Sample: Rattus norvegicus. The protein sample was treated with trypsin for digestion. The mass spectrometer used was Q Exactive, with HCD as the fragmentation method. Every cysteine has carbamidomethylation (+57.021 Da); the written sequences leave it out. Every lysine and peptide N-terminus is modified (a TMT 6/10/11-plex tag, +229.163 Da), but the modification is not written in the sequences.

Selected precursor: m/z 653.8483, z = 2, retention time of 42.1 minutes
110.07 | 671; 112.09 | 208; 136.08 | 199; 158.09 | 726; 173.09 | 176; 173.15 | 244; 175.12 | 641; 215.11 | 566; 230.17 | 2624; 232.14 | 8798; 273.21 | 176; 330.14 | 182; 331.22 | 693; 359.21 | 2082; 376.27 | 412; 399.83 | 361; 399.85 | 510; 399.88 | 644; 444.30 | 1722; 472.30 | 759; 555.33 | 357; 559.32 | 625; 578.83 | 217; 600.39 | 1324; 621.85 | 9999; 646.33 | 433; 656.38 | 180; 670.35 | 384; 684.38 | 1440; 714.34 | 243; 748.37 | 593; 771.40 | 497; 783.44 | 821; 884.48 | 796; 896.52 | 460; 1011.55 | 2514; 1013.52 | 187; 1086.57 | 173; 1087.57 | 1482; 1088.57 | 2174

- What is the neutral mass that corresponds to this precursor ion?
  1305.682 Da, i.e. (m/z − 1.00728) × 2.

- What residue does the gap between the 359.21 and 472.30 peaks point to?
  The observed gap, 113.09, agrees with the residue mass of leucine or isoleucine (L/I), 113.08.

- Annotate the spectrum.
  175.12: y1 | 232.14: y2 | 559.32: y5 | 359.21: b1 | 472.30: b2 | 748.37: b4 | 158.09: y1-NH3 | 215.11: y2-NH3 | 330.14: y3-NH3 | 670.35: y6-H2O | 771.40: y7-CH4SO | 884.48: y8-CH4SO | 555.33: b3-CH4SO | 684.38: b4-CH4SO | 783.44: b5-CH4SO | 896.52: b6-CH4SO | 1011.55: b7-CH4SO | 331.22: a1 | 444.30: a2 | 621.85: precursor-CH4SO++ | 112.09: imm R-NH3 | 230.17: cleaved tag

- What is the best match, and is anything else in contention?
  1. EIM[+15.9949]EVLDGR, 0.99

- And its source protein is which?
  Coiled-coil and C2 domain-containing protein 1B (Cc2d1b, Q5FVK6), residues 805 to 813.

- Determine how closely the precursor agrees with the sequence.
  m/z calculated: 653.8473. Resulting error: +1.5 ppm.

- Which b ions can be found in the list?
  b1, b2 and b4.